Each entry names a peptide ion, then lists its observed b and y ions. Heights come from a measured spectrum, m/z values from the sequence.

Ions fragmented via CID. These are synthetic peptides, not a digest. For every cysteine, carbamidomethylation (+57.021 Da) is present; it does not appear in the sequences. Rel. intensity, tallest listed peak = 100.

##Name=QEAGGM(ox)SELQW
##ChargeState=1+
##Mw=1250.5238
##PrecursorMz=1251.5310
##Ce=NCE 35
#mz	Relative intensity	assignment
386.1670	0.9	b4
443.1885	1.3	b5
446.2398	2.8	y3
575.2824	1.8	y4
590.2239	8.5	b6
662.3144	27.3	y5
677.2559	4.2	b7
806.2985	17.1	b8
809.3498	3.2	y6
866.3713	12.8	y7
919.3826	39.1	b9
923.3928	21.1	y8
994.4299	41.9	y9
1047.4412	100.0	b10
1123.4724	2.3	y10
$$$$

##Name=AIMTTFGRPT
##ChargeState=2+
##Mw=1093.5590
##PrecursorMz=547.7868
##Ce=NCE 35
#mz	Relative intensity	assignment
185.1284	5.7	b2
217.1183	41.6	y2
289.1583	0.1	y5++
316.1689	6.2	b3
339.6821	0.7	y6++
373.2194	10.0	y3
390.2060	0.9	y7++
417.2166	11.0	b4
430.2408	50.2	y4
439.7313	3.7	b8++
455.7262	33.4	y8++
488.2577	8.3	b9++
512.2682	6.6	y9++
518.2643	17.5	b5
577.3093	61.1	y5
665.3327	23.6	b6
678.3569	25.1	y6
722.3542	5.9	b7
779.4046	28.6	y7
878.4553	100.0	b8
910.4451	25.5	y8
975.5081	0.5	b9
1023.5292	0.1	y9
$$$$

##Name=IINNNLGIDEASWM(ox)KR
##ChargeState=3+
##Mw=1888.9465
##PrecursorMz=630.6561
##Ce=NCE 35
#mz	Relative intensity	assignment
225.6283	0.1	y3++
227.1754	2.8	b2
303.2139	0.2	y2
318.6679	0.1	y4++
341.2183	0.7	b3
362.1840	0.1	y5++
397.7025	0.5	y6++
450.2493	0.4	y3
455.2613	0.4	b4
462.2238	0.5	y7++
519.7373	0.7	y8++
569.3042	0.8	b5
576.2793	1.0	y9++
604.7900	6.1	y10++
636.3286	0.2	y4
661.3321	3.3	y11++
682.3882	0.4	b6
718.3536	3.4	y12++
723.3607	0.3	y5
739.4097	0.2	b7
775.3750	6.9	y13++
794.3978	0.4	y6
832.3965	100.0	y14++
852.4938	0.1	b8
858.4247	0.2	b15++
888.9385	6.8	y15++
923.4404	0.3	y7
967.5208	0.2	b9
1038.4673	0.3	y8
1096.5634	0.1	b10
1151.5514	0.1	y9
1167.6005	0.1	b11
1208.5729	0.1	y10
1254.6324	0.1	b12
$$$$

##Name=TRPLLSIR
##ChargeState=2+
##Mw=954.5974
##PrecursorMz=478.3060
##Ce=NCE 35
#mz	Relative intensity	assignment
175.1190	13.4	y1
234.6501	0.3	b4++
258.1561	21.2	b2
288.2030	1.4	y2
291.1921	0.2	b5++
334.7081	0.6	b6++
349.7316	9.3	y6++
355.2088	0.2	b3
375.2350	3.7	y3
391.2502	0.2	b7++
427.7822	3.6	y7++
488.3191	5.5	y4
581.3770	7.5	b5
601.4032	2.7	y5
668.4090	9.0	b6
698.4559	100.0	y6
781.4930	17.6	b7
$$$$

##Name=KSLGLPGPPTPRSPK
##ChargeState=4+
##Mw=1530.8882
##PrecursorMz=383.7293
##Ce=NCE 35
#mz	Relative intensity	assignment
122.5864	0.1	y2++
147.1128	0.1	y1
165.1128	0.1	b3++
166.1024	0.1	y3++
193.6235	0.1	b4++
195.4553	0.1	y5+++
216.1343	0.4	b2
229.1379	0.1	y6+++
244.1530	0.1	y4++
244.1656	0.1	y2
250.1656	1.8	b5++
261.4888	0.1	y7+++
293.8398	2.0	y8+++
298.6920	2.3	b6++
327.2027	3.7	b7++
329.2183	0.1	b3
331.1976	0.1	y3
343.2032	0.1	y6++
345.1978	100.0	y10+++
375.7291	0.5	b8++
386.2398	0.9	b4
391.7296	1.2	y7++
401.2399	0.1	b12+++
401.8997	0.1	y12+++
430.2506	0.1	b13+++
439.5944	0.1	y13+++
440.2560	7.2	y8++
462.6015	0.3	b14+++
468.6050	5.5	y14+++
468.7667	5.5	y9++
474.7793	0.1	b10++
487.2987	0.1	y4
499.3239	26.1	b5
517.2931	32.4	y10++
523.3057	0.1	b11++
573.8351	0.1	y11++
584.3515	0.1	y5
596.3766	0.1	b6
601.3562	0.1	b12++
602.3458	0.2	y12++
653.3981	0.7	b7
685.3992	0.1	y6
693.3986	0.1	b14++
782.4519	0.1	y7
$$$$

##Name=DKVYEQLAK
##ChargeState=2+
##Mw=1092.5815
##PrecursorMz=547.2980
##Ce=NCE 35
#mz	Relative intensity	assignment
218.1499	2.3	y2
230.1499	0.1	y4++
244.1292	15.8	b2
331.2340	2.0	y3
343.1976	25.3	b3
376.2029	0.1	y6++
382.1847	0.3	b6++
425.7371	0.7	y7++
438.7267	0.9	b7++
459.2926	11.2	y4
489.7846	47.9	y8++
506.2609	5.6	b4
588.3351	12.6	y5
635.3035	7.3	b5
751.3985	100.0	y6
763.3621	1.7	b6
850.4669	80.0	y7
876.4462	4.9	b7
947.4833	9.7	b8
978.5618	0.1	y8
$$$$

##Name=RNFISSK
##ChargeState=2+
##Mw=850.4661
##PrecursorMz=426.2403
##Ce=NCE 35
#mz	Relative intensity	assignment
147.1128	12.2	y1
234.1448	17.1	y2
266.1555	2.2	b4++
271.1513	4.1	b2
291.1683	6.9	y5++
309.6715	4.2	b5++
321.1768	16.6	y3
348.1898	7.1	y6++
353.1876	5.3	b6++
418.2197	100.0	b3
434.2609	2.4	y4
531.3038	31.0	b4
581.3293	4.4	y5
618.3358	25.2	b5
695.3723	4.7	y6
705.3679	32.7	b6
$$$$

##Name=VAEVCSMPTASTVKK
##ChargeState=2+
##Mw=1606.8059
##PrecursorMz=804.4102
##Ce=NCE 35
#mz	Relative intensity	assignment
275.2078	2.2	y2
300.1554	14.7	b3
374.2762	1.8	y3
399.2238	9.6	b4
416.2504	2.9	y8++
475.3239	5.9	y4
525.2866	2.4	y10++
559.2545	3.4	b5
562.3559	9.1	y5
605.3019	16.7	y11++
633.3930	11.8	y6
646.2865	7.0	b6
654.8361	24.4	y12++
719.3574	20.6	y13++
731.3574	7.1	b14++
734.4407	7.2	y7
754.8760	18.5	y14++
777.3270	18.0	b7
831.4935	100.0	y8
874.3798	0.7	b8
962.5339	24.2	y9
975.4274	0.8	b9
1046.4645	3.0	b10
1049.5659	51.7	y10
1133.4966	0.8	b11
1209.5966	58.6	y11
1234.5442	1.9	b12
1308.6650	8.2	y12
1333.6127	3.1	b13
1437.7076	2.7	y13
1461.7076	2.9	b14
$$$$

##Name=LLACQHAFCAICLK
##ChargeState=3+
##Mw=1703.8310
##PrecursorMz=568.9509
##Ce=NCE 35
#mz	Relative intensity	assignment
227.1754	6.6	b2
260.1969	0.2	y2
267.1594	0.1	y4++
298.2125	1.0	b3
362.1840	0.2	b6++
382.6933	0.6	y6++
397.7025	1.5	b7++
420.2275	1.1	y3
456.2275	0.9	y7++
458.2432	0.7	b4
471.2367	1.5	b8++
491.7461	0.3	y8++
533.3116	2.6	y4
551.2521	8.2	b9++
560.2755	8.1	y9++
586.3018	1.2	b5
586.7706	1.2	b10++
604.3487	2.4	y5
624.3048	1.8	y10++
643.3126	1.1	b11++
704.3201	9.2	y11++
723.3279	2.0	b12++
723.3607	2.0	b6
739.8387	100.0	y12++
764.3793	2.2	y6
779.8700	0.5	b13++
794.3978	1.0	b7
796.3807	9.7	y13++
911.4478	1.1	y7
941.4662	0.3	b8
982.4849	0.4	y8
1285.6180	0.1	b11
1407.6331	0.2	y11
$$$$

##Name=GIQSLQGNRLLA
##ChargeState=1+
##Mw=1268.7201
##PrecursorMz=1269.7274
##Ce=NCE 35
#mz	Relative intensity	assignment
386.2034	1.2	b4
472.3242	8.5	y4
499.2875	4.5	b5
586.3671	5.1	y5
627.3461	5.9	b6
643.3886	10.7	y6
684.3675	2.9	b7
771.4471	9.1	y7
798.4105	4.6	b8
884.5312	22.3	y8
954.5115	96.6	b9
971.5632	24.6	y9
1067.5956	25.9	b10
1099.6218	7.7	y10
1180.6797	100.0	b11
1212.7059	3.8	y11
$$$$

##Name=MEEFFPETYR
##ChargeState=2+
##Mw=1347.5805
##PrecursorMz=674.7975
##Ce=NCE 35
#mz	Relative intensity	assignment
261.0904	13.1	b2
333.1663	2.0	y5++
338.1823	1.7	y2
390.1329	14.9	b3
439.2299	3.5	y3
480.2347	0.1	y7++
537.2014	21.5	b4
544.7560	2.5	y8++
568.2725	1.8	y4
609.2773	2.0	y9++
665.3253	100.0	y5
684.2698	11.2	b5
781.3225	1.3	b6
812.3937	42.6	y6
910.3651	2.2	b7
959.4622	22.6	y7
1011.4128	1.2	b8
1088.5048	27.4	y8
1174.4762	1.2	b9
1217.5474	2.1	y9
$$$$

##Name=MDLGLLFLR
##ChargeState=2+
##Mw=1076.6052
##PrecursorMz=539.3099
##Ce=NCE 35
#mz	Relative intensity	assignment
175.1190	3.8	y1
247.0747	13.8	b2
274.6814	1.0	y4++
288.2030	10.2	y2
331.2234	0.8	y5++
359.7342	13.1	y6++
360.1588	13.1	b3
416.2762	13.4	y7++
417.1802	6.8	b4
435.2714	34.1	y3
530.2643	100.0	b5
548.3555	44.5	y4
643.3484	20.5	b6
661.4396	12.4	y5
718.4610	38.1	y6
790.4167	7.7	b7
831.5451	26.9	y7
903.5009	9.3	b8
946.5720	9.1	y8
$$$$